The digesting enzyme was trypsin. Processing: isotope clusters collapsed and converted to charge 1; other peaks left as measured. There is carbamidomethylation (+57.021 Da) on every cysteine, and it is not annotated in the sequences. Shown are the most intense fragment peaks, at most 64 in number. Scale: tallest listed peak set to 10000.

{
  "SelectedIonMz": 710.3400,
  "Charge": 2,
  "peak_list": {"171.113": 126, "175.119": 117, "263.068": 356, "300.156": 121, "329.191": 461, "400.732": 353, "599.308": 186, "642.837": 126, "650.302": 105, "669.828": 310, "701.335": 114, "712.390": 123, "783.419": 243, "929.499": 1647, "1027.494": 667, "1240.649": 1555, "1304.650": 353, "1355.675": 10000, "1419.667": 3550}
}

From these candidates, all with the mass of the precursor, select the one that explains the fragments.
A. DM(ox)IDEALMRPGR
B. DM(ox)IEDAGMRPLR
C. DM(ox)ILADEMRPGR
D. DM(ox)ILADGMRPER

A. b and y ions matched: 6 for A, 4 for B, 4 for C and 3 for D.

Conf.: confident
Assigned peaks:
ion	m/z
y(1)	175.119
b(2)	263.068
y(3)	329.191
y(7)^2	400.732
y(5)-NH3	599.308
prec-H2O^2	701.335
y(6)-NH3	712.390
y(7)-NH3	783.419
y(8)	929.499
y(9)-NH3	1027.494
y(11)-CH4SO	1240.649
y(11)	1304.650
prec	1419.667